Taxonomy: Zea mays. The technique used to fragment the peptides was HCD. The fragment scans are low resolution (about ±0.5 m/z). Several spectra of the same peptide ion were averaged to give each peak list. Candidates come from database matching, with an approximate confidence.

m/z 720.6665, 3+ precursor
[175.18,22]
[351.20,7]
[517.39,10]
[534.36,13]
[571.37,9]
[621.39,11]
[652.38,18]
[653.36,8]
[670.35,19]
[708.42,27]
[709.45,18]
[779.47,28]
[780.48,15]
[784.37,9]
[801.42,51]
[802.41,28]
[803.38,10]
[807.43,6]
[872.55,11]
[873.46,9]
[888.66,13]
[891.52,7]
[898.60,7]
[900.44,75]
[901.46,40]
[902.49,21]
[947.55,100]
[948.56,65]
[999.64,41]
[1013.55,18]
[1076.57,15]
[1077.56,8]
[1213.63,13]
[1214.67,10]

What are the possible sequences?
HGC(cam)DVTMVIAEPAASSPDFR (secure, 99%)

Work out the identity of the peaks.
y1 +R 175.18; y4 +PDF 534.36; y5 +S 621.39; y6 +S 708.42; y7 +A 779.47; y9 +PA 947.55; y10 +E 1076.57; b6 670.35; b7 +M 801.42; b8 +V 900.44; b9 +I 1013.55; b11 +AE 1213.63; y4-NH3 517.39; b6-H2O 652.38; b7-NH3 784.37; a8 872.55; b6-H2O 13C 653.36; y7 13C 780.48; b7 13C 802.41; b8 13C 901.46; y9 13C 948.56; y10 13C 1077.56; b11 13C 1214.67

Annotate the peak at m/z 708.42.
That's y6 at m/z 708.42, in other words the last 6 residues (SSPDFR), charge 1+.